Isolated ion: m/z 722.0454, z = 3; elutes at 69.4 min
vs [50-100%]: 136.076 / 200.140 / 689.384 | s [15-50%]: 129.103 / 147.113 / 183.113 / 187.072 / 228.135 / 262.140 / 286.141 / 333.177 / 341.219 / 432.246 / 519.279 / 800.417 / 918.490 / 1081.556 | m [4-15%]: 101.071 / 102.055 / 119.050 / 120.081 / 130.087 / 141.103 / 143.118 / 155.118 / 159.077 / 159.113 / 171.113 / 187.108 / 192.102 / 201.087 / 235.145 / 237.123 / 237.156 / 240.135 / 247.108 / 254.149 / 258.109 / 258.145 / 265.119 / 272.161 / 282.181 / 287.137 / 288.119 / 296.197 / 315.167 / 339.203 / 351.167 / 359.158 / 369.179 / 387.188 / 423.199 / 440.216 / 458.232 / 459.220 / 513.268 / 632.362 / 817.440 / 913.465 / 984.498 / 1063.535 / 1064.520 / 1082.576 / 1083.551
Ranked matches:
- NLLDGLTGEAVYTQGISVADK	very high, 99%
Formula: C94H154N24O34
Theoretical neutral mass: 2163.1059 Da
Bond coverage: 15 of 20
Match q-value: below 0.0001
Source protein: Glucose/galactose-binding lipoprotein (HMPREF9195_01199, A0AA87NS62)
Residues whose order the peaks leave open: N1-L2, D4-G5, L6-E9
Interpreted peaks:
imm. Y	136.076
a2	200.140
y7	689.384
y5	519.279
y3	333.177
b2	228.135
y9	918.490
y2	262.140
y8-NH3	800.417
y10	1081.556
y1	147.113
y4	432.246
b3	341.219
GE internal	187.072
y1-H2O	129.103
LDG internal	286.141
y1-NH3	130.087
y8	817.440
GL-CO internal	143.118
GL internal	171.113
TGEA internal	359.158
imm. E	102.055
GIS-H2O internal	240.135
GIS internal	258.145
SV internal	187.108
YT-H2O internal	247.108
SV-CO internal	159.113
y6	632.362
TG internal	159.077
YT-CO internal	237.123
y10-H2O	1063.535
TQG internal	287.137
imm. Q	101.071
TGE internal	288.119
b9	913.465
GEA internal	258.109
EA internal	201.087
y10-NH3	1064.520
b5	513.268
GLT internal	272.161
b10	984.498
GLT-H2O internal	254.149
YT internal	265.119
y3-H2O	315.167
DGLT internal	387.188

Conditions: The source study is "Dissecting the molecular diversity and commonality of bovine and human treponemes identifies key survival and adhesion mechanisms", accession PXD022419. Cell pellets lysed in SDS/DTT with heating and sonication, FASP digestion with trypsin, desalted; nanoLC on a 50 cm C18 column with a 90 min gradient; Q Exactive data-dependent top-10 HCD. Sample details: material: cell pellet. Proteins were subjected to digestion with trypsin. The instrument was Q Exactive.